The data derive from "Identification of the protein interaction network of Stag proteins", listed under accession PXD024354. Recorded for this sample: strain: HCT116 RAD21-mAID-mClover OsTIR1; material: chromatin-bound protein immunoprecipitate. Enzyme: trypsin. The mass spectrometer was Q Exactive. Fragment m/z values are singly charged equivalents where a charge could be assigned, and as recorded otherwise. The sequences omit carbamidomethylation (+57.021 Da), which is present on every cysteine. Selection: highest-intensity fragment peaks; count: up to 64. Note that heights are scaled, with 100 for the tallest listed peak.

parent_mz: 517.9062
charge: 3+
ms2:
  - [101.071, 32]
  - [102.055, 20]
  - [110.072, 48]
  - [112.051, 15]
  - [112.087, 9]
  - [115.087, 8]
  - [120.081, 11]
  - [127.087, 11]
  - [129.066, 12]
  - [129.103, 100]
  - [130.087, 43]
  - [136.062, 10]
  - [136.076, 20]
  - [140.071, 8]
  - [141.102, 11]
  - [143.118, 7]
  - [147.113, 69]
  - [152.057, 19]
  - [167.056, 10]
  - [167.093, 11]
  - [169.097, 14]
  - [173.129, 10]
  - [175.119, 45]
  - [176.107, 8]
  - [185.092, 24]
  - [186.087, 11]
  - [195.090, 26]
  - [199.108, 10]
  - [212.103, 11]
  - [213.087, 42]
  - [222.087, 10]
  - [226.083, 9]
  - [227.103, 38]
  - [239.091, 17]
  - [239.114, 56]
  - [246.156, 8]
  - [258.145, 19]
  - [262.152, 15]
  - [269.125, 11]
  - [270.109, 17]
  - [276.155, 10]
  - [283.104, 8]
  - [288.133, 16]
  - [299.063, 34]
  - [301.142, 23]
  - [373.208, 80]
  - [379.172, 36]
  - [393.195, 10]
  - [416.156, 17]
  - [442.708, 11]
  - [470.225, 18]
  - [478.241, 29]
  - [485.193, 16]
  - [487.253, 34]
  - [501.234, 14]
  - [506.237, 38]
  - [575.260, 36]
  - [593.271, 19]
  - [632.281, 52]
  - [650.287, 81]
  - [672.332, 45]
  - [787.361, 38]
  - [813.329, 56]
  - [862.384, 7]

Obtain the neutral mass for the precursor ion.
1550.697 Da; that is (m/z − 1.00728) times 3.

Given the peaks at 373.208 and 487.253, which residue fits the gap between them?
Taking the difference yields 114.045, in agreement with asparagine (N), residue mass 114.043.

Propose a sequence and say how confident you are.
#1 ETGHVSGPDGQNPEK | 99%

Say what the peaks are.
immonium Q at 101.071; a1 at 102.055; immonium H at 110.072; y1-H2O at 129.103; y1-NH3 at 130.087; y1 at 147.113; b2-H2O at 213.087; y2-H2O at 258.145; b3-H2O at 270.109; y2 at 276.155; y3 at 373.208; y8++ at 442.708; y4-NH3 at 470.225; y4 at 487.253; b5-H2O at 506.237; b6-H2O at 593.271; b7-H2O at 650.287; y6 at 672.332; y7 at 787.361

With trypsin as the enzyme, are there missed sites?
No site was missed.